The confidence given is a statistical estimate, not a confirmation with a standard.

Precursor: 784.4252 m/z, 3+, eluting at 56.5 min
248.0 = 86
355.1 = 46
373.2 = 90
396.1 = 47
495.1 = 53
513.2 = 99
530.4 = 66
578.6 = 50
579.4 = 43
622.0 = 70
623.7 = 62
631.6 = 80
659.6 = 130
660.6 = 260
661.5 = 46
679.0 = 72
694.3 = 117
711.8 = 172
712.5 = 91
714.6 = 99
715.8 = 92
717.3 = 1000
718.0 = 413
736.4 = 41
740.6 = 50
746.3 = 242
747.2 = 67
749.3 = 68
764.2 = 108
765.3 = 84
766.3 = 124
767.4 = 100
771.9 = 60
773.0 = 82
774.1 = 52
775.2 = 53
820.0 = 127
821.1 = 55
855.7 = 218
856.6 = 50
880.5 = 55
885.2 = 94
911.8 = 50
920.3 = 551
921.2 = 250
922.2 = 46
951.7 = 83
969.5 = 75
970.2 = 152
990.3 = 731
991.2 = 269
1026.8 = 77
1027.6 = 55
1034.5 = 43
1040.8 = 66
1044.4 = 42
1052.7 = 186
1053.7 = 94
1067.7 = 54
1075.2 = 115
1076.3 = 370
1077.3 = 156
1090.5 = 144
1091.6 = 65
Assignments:
* 248.0 = y2+
* 717.3 = y7+
* 880.5 = y8+
* 1090.5 = y10+
* 659.6 = y12++
* 820.0 = y15++
* 855.7 = y16++
* 920.3 = y17++
* 969.5 = y18++
* 1026.8 = y19++
* 1075.2 = y20++
* 746.3 = y21+++
* 513.2 = b5+
* 1034.5 = b10+
* 631.6 = b12++
* 736.4 = b14++
* 1052.7 = b20++
* 396.1 = b4-H2O+
* 766.3 = b8-H2O+
* 1091.6 = y10+ isotope
Top candidate: DSPNVEAAHLARPIYGLAVETK
Posterior probability: 90%
Modifications: none; Molecular formula: C104H167N29O33; Theoretical neutral mass: 2350.2281 Da; Precursor mass error: +10.9 ppm; Explained intensity: 40%; Residues whose order the peaks leave open: A8-L10, A11-R12, P13-I14, G16-E20, T21-K22

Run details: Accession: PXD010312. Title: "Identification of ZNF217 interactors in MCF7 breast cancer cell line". Taxon: Homo sapiens. Experimental condition: strain: MCF7; material: cells; treatment: pull-down with anti-ZNF217 antibody (RIME). The proteins were cleaved with trypsin. Recorded with CID fragmentation (instrument: LTQ Orbitrap). Expect fragment mass errors of up to 0.5 m/z.